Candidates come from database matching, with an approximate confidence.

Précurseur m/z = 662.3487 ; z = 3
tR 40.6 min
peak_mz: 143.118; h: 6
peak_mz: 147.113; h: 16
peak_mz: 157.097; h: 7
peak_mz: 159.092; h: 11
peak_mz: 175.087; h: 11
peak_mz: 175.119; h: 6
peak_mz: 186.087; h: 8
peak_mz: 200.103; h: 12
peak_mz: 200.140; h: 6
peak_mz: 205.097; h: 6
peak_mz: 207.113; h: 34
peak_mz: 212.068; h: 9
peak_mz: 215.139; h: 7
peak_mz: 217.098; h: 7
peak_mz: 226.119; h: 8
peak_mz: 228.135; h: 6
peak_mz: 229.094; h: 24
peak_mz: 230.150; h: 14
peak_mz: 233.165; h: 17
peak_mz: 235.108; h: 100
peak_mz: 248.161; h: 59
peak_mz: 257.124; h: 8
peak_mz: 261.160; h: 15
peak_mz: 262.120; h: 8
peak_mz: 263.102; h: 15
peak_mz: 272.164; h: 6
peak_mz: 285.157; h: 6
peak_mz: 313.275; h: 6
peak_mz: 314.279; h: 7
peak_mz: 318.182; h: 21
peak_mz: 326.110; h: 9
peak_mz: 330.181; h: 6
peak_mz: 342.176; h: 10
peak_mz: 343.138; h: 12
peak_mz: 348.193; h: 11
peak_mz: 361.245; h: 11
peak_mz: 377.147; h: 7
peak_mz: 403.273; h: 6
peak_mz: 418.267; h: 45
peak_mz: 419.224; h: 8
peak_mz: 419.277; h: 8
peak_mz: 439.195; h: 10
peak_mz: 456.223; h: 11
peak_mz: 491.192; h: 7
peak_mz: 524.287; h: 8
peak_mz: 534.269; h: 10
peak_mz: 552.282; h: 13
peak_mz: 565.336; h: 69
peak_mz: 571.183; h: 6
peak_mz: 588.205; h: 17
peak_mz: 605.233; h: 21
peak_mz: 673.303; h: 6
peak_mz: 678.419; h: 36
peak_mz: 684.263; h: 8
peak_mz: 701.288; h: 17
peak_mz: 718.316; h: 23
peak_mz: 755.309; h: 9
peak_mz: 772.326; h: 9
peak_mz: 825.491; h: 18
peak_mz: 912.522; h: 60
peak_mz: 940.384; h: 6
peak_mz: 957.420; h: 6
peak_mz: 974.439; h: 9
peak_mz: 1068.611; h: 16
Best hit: DFNNNLAQGVSFIFGITK
Confidence in the match: 0.90
Molecular formula: C91H137N23O27 | Theoretical neutral mass: 1984.0054 Da | Precursor error: +9.5 ppm | Explained intensity: 77% | Source protein: Transporter (NITMOv2_1616, A0A0K2GAS0) | Protein positions: 337-354
Assignments:
peak_mz: 143.118; h: 6; ion: unknown
peak_mz: 147.113; h: 16; ion: y1+
peak_mz: 157.097; h: 7; ion: int. GV
peak_mz: 159.092; h: 11; ion: unknown
peak_mz: 175.087; h: 11; ion: unknown
peak_mz: 175.119; h: 6; ion: unknown
peak_mz: 186.087; h: 8; ion: int. QG
peak_mz: 200.103; h: 12; ion: int. AQ
peak_mz: 200.140; h: 6; ion: int. NL-CO
peak_mz: 205.097; h: 6; ion: int. FG
peak_mz: 207.113; h: 34; ion: unknown
peak_mz: 212.068; h: 9; ion: unknown
peak_mz: 215.139; h: 7; ion: int. IT
peak_mz: 217.098; h: 7; ion: unknown
peak_mz: 226.119; h: 8; ion: unknown
peak_mz: 228.135; h: 6; ion: int. NL
peak_mz: 229.094; h: 24; ion: int. NN
peak_mz: 230.150; h: 14; ion: y2-H2O+
peak_mz: 233.165; h: 17; ion: int. FI-CO
peak_mz: 235.108; h: 100; ion: a2+
peak_mz: 248.161; h: 59; ion: y2+
peak_mz: 257.124; h: 8; ion: int. AQG
peak_mz: 261.160; h: 15; ion: int. FI
peak_mz: 262.120; h: 8; ion: int. FN
peak_mz: 263.102; h: 15; ion: b2+
peak_mz: 272.164; h: 6; ion: unknown
peak_mz: 285.157; h: 6; ion: int. QGV
peak_mz: 313.275; h: 6; ion: unknown
peak_mz: 314.279; h: 7; ion: unknown
peak_mz: 318.182; h: 21; ion: int. IFG
peak_mz: 326.110; h: 9; ion: unknown
peak_mz: 330.181; h: 6; ion: int. SFI-H2O
peak_mz: 342.176; h: 10; ion: int. NNL
peak_mz: 343.138; h: 12; ion: int. NNN
peak_mz: 348.193; h: 11; ion: int. SFI
peak_mz: 361.245; h: 11; ion: y3+
peak_mz: 377.147; h: 7; ion: b3+
peak_mz: 403.273; h: 6; ion: unknown
peak_mz: 418.267; h: 45; ion: y4+
peak_mz: 419.224; h: 8; ion: unknown
peak_mz: 419.277; h: 8; ion: unknown
peak_mz: 439.195; h: 10; ion: unknown
peak_mz: 456.223; h: 11; ion: int. NNNL
peak_mz: 491.192; h: 7; ion: b4+
peak_mz: 524.287; h: 8; ion: unknown
peak_mz: 534.269; h: 10; ion: unknown
peak_mz: 552.282; h: 13; ion: unknown
peak_mz: 565.336; h: 69; ion: y5+
peak_mz: 571.183; h: 6; ion: unknown
peak_mz: 588.205; h: 17; ion: b5-NH3+
peak_mz: 605.233; h: 21; ion: b5+
peak_mz: 673.303; h: 6; ion: unknown
peak_mz: 678.419; h: 36; ion: y6+
peak_mz: 684.263; h: 8; ion: unknown
peak_mz: 701.288; h: 17; ion: b6-NH3+
peak_mz: 718.316; h: 23; ion: b6+
peak_mz: 755.309; h: 9; ion: unknown
peak_mz: 772.326; h: 9; ion: b7-NH3+
peak_mz: 825.491; h: 18; ion: y7+
peak_mz: 912.522; h: 60; ion: y8+
peak_mz: 940.384; h: 6; ion: unknown
peak_mz: 957.420; h: 6; ion: unknown
peak_mz: 974.439; h: 9; ion: b9+
peak_mz: 1068.611; h: 16; ion: y10+

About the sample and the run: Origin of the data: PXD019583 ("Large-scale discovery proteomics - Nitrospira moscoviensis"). Source organism: Nitrospira moscoviensis. Experimental condition: strain: M-1; genome: NZ_CP011801.1; material: cells; medium: NOB mineral salts medium with nitrite; setting: membrane bioreactor, steady state; extract: membrane protein fraction (DDM solubilised). Cleaved with trypsin. The instrument used was Q Exactive.